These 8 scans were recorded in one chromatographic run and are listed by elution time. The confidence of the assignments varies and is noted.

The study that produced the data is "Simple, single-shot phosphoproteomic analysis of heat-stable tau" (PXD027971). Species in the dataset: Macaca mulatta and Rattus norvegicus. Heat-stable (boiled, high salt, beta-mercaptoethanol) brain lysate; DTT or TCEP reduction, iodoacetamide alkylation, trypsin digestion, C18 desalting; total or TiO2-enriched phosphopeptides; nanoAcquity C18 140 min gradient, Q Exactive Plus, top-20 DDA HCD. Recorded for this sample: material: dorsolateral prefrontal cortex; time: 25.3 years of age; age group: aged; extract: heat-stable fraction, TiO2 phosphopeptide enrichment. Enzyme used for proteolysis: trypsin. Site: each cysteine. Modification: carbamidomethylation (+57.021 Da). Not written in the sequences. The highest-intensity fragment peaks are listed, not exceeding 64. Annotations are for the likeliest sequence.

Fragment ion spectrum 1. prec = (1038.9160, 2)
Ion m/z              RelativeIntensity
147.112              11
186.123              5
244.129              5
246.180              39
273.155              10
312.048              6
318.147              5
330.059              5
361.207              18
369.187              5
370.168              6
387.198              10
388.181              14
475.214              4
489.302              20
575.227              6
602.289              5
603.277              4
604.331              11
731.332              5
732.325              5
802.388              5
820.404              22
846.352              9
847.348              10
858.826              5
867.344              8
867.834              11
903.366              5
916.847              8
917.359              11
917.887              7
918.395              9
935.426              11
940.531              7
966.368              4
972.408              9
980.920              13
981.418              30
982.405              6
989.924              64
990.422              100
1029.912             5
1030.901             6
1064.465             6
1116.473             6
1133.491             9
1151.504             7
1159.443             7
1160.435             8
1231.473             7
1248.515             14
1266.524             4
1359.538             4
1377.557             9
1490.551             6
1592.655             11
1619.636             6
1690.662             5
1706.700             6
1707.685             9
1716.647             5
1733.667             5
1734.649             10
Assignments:
y1: 147.112
y2: 246.180
y3: 361.207
y4: 489.302
y5: 604.331
y7: 820.404
y8: 935.426
y9: 1064.465
y10: 1231.473
b3: 273.155
b4: 387.198
b6: 602.289
b7: 731.332
b8: 846.352
b15 2+: 858.826
y7-H2O: 802.388
y8-NH3: 918.395
y10-H3PO4: 1133.491
y11-H3PO4: 1248.515
y12-H3PO4: 1377.557
y14-H3PO4: 1592.655
y15-H3PO4: 1706.700
y16-H3PO4 2+: 917.887
b4-H2O: 369.187
b4-NH3: 370.168
b11-H3PO4: 1159.443
b14-H3PO4: 1490.551
b16-H3PO4: 1733.667
b16-H3PO4 2+: 867.344
p-H3PO4 2+: 989.924
p-H2O 2+: 1029.912
internal GK: 186.123
internal DK: 244.129
p-H3PO4 2+ 13C: 990.422
Putative IDs:
- SGKNSQEDS[Phospho]EDSEDKDVK, very high
Calculated monoisotopic mass: 2075.8168 Da
Precursor mass error: +0.3 ppm
Backbone bonds with an ion: 13 of 17

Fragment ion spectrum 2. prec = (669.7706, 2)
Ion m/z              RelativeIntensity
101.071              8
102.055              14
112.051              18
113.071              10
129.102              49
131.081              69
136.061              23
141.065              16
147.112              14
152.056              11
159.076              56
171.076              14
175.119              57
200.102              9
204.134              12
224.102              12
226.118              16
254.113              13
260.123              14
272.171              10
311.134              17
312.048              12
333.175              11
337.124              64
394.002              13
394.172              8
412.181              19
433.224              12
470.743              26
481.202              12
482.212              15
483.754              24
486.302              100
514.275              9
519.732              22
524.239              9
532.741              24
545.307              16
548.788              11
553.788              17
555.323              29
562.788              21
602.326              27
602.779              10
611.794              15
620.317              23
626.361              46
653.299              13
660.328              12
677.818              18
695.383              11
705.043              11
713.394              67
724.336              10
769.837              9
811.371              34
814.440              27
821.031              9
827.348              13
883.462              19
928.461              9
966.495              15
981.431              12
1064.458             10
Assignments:
y1: 175.119
y4: 486.302
y5: 653.299
y6: 724.336
y7: 811.371
b2: 159.076
b3: 260.123
y5-H3PO4: 555.323
y6-H3PO4: 626.361
y7-H3PO4: 713.394
y8-H3PO4: 814.440
y9-H3PO4: 981.431
b2-H2O: 141.065
a2: 131.081
Putative IDs:
- SATS[Phospho]TSAS[Phospho]PTLR, high
Calculated monoisotopic mass: 1337.5265 Da
Precursor mass error: +0.1 ppm
Backbone bonds with an ion: 7 of 11

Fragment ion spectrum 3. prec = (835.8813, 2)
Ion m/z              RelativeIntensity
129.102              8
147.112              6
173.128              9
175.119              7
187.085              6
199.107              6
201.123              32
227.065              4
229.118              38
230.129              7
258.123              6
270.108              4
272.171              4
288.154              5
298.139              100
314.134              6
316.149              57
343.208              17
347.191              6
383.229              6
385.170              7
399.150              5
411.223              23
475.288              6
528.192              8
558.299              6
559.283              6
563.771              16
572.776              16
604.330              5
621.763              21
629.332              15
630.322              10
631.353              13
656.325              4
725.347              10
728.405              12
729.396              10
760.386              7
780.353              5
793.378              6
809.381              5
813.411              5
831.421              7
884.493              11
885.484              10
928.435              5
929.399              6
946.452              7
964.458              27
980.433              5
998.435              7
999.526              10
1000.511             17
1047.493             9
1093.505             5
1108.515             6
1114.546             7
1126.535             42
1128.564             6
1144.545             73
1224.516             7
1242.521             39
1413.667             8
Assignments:
y1: 147.112
y3: 347.191
y4: 475.288
y5: 604.330
y8: 929.399
y11: 1242.521
y11 2+: 621.763
b2: 229.118
b3: 316.149
y1-H2O: 129.102
y7-H3PO4: 760.386
y8-H3PO4: 831.421
y9-H3PO4: 946.452
y10-H3PO4: 1047.493
y11-H3PO4: 1144.545
y11-H2O: 1224.516
y11-H3PO4 2+: 572.776
b3-H2O: 298.139
b4-H2O: 411.223
a2: 201.123
a3: 288.154
internal PT: 199.107
internal PTD: 314.134
internal PTDA: 385.170
Putative IDs:
- DLSIPTDASS[Phospho]EKAEK, moderate
- DLSIPTDAS[Phospho]SEKAEK, very low
Same sequence; the site is what is uncertain.

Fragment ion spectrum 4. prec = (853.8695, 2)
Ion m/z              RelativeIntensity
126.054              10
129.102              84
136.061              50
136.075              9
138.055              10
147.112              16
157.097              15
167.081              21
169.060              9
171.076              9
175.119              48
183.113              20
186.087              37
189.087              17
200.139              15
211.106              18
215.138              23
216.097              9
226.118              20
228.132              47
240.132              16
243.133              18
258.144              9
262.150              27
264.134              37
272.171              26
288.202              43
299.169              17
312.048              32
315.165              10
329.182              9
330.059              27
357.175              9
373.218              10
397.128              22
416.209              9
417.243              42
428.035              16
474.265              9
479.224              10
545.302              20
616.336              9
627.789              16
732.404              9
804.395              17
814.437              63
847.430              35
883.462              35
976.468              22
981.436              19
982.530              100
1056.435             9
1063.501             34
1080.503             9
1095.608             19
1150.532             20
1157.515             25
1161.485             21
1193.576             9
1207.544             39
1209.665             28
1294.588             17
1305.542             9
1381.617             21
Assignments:
y1: 175.119
y2: 288.202
y3: 417.243
y9: 1161.485
y11: 1305.542
b2: 228.132
b3: 315.165
y6-H3PO4: 732.404
y7-H3PO4: 847.430
y8-H3PO4: 976.468
y8-H2O: 1056.435
y9-H3PO4: 1063.501
y10-H3PO4: 1150.532
y11-H3PO4: 1207.544
y12-H3PO4: 1294.588
y13-H3PO4: 1381.617
b2-NH3: 211.106
a2: 200.139
Putative IDs:
- LNSSGSSEDS[Phospho]FVEIR, very high
Calculated monoisotopic mass: 1705.7196 Da
Precursor mass error: +2.8 ppm
Backbone bonds with an ion: 7 of 14

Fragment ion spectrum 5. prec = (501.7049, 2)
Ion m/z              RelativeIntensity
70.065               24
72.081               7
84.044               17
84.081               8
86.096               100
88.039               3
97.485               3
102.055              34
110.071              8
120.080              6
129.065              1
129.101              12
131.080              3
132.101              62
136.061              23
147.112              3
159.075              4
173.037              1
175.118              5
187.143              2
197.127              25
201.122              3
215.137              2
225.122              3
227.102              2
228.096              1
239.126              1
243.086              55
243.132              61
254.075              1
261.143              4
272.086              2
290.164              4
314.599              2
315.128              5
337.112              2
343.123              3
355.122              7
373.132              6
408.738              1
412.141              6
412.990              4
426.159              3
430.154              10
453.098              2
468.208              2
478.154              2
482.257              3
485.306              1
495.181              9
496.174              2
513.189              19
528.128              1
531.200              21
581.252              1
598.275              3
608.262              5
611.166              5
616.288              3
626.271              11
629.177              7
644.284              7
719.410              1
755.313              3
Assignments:
y1: 132.101
y2: 261.143
b2: 159.075
b5: 528.128
b6: 629.177
y2-H2O: 243.132
b3-H3PO4: 228.096
b4-H3PO4: 315.128
b5-H3PO4: 430.154
b6-H3PO4: 531.200
b6-H2O: 611.166
b7-H3PO4: 644.284
a2: 131.080
internal TI-CO: 187.143
internal TI-H2O: 197.127
internal TI: 215.137
E-H2O immonium: 84.044
L/I immonium: 86.096
D immonium: 88.039
E immonium: 102.055
Putative IDs:
- SAS[Phospho]SDTIEL, low
- SASS[Phospho]DTIEL, very low
Same sequence; the site is what is uncertain.

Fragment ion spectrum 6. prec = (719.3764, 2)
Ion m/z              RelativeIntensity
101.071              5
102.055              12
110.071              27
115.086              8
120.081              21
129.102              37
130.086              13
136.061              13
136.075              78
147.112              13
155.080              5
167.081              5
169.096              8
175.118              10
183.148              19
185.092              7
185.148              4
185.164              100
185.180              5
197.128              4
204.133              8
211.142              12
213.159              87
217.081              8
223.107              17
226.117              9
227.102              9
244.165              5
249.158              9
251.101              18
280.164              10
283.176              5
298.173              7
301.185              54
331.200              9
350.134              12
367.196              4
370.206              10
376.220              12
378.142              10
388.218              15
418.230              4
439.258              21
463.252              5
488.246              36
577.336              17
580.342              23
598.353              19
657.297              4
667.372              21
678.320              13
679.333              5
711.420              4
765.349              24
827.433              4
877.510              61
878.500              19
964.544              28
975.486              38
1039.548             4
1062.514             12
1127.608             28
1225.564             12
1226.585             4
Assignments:
y1: 147.112
y2: 204.133
y3: 301.185
y4: 388.218
y6: 598.353
y7: 765.349
y9: 975.486
y9 2+: 488.246
y10: 1062.514
b2: 213.159
b3: 376.220
b4: 463.252
y1-H2O: 129.102
y1-NH3: 130.086
y3-H2O: 283.176
y4-H2O: 370.206
y6-H2O: 580.342
y7-H3PO4: 667.372
y9-H3PO4: 877.510
y9-H3PO4 2+: 439.258
y10-H3PO4: 964.544
y11-H3PO4: 1127.608
a2: 185.164
internal PG: 155.080
internal SP-H2O: 167.081
internal PI-CO: 183.148
internal SP: 185.092
internal PI: 211.142
internal YS-CO: 223.107
internal YS: 251.101
internal SPI-H2O: 280.164
internal SPI: 298.173
internal PIS[Phospho]: 378.142
Y immonium: 136.075
Putative IDs:
- VLYSPIS[Phospho]PLSPGK, moderate
- VLYSPISPLS[Phospho]PGK, very low
Same sequence; the site is what is uncertain.

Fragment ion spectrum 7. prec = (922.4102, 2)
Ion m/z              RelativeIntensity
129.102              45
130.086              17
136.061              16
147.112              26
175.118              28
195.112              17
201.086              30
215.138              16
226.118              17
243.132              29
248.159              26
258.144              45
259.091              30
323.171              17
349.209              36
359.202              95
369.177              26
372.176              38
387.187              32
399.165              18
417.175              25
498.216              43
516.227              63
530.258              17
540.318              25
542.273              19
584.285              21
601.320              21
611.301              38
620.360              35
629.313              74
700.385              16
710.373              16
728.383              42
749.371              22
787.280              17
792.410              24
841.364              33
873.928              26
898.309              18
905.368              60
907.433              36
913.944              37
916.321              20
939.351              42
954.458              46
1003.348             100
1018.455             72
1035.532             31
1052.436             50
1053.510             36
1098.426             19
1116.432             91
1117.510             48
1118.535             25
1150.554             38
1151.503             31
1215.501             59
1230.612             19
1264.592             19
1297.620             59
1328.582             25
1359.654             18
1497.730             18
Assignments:
y1: 175.118
y3: 359.202
y6: 787.280
y7: 916.321
y8: 1003.348
y9: 1116.432
y10: 1215.501
y11: 1328.582
b3: 258.144
b4: 387.187
b5: 516.227
b6: 629.313
b7: 728.383
y5-H3PO4: 542.273
y7-H2O: 898.309
y8-H3PO4: 905.368
y8-CH4SO: 939.351
y9-H3PO4: 1018.455
y9-CH4SO: 1052.436
y9-H2O: 1098.426
y10-H3PO4: 1117.510
y10-CH4SO: 1151.503
y11-H3PO4: 1230.612
y11-CH4SO: 1264.592
y12-H3PO4: 1359.654
y14-H2O 2+: 841.364
b4-H2O: 369.177
b5-H2O: 498.216
b6-H2O: 611.301
b7-H2O: 710.373
a6: 601.320
a7: 700.385
internal LE-CO: 215.138
internal LE: 243.132
internal EE: 259.091
internal LEE: 372.176
Putative IDs:
- SGLEELVLSEM[Oxidation]NS[Phospho]PSR, very high
Calculated monoisotopic mass: 1842.8071 Da
Precursor mass error: -0.7 ppm
Backbone bonds with an ion: 10 of 15
Likely co-fragmented peptide: EAFSLFDKDGDGTITTK (2+), giving y1 147.112, b2 201.086, y2 248.159, y3 349.209, y6 620.360, y8 792.410, y9 907.433, y10 1035.532, y11 1150.554, y12 1297.620, y14 1497.730

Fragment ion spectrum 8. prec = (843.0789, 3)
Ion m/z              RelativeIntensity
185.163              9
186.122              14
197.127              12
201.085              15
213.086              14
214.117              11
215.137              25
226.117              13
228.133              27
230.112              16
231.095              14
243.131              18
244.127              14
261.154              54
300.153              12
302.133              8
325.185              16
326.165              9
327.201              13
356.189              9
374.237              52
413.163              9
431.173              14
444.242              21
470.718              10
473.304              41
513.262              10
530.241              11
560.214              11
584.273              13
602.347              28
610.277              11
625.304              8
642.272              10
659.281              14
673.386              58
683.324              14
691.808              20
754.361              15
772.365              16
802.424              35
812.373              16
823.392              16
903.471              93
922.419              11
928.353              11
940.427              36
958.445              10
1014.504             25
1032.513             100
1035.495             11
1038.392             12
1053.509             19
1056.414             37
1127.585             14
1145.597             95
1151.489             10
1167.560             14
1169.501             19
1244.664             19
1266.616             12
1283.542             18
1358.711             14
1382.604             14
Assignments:
y2: 261.154
y3: 374.237
y4: 473.304
y5: 602.347
y6: 673.386
y7: 802.424
y8: 903.471
y9: 1032.513
y10: 1145.597
y11: 1244.664
y12: 1358.711
b2: 215.137
b4: 444.242
b8: 928.353
b9: 1056.414
b10: 1169.501
b11: 1283.542
b12: 1382.604
y2-NH3: 244.127
y9-H2O: 1014.504
y10-H2O: 1127.585
b2-H2O: 197.127
b3-H2O: 325.185
b3-NH3: 326.165
b5-H2O: 513.262
b9-H3PO4: 958.445
b10-H2O: 1151.489
internal NV-CO: 186.122
internal EA: 201.085
internal TE-H2O: 213.086
internal NV: 214.117
internal LN: 228.133
internal TQ: 230.112
internal TE: 231.095
internal LE: 243.131
internal AEV: 300.153
internal TEA: 302.133
internal LNV: 327.201
internal QLN: 356.189
internal ETEA: 431.173
Putative IDs:
- LTQTSS[Phospho]TEQLNVLETEAEVLNK, low
- LTQTS[Phospho]STEQLNVLETEAEVLNK, very low
- LTQTSST[Phospho]EQLNVLETEAEVLNK, very low
Same sequence; the site is what is uncertain.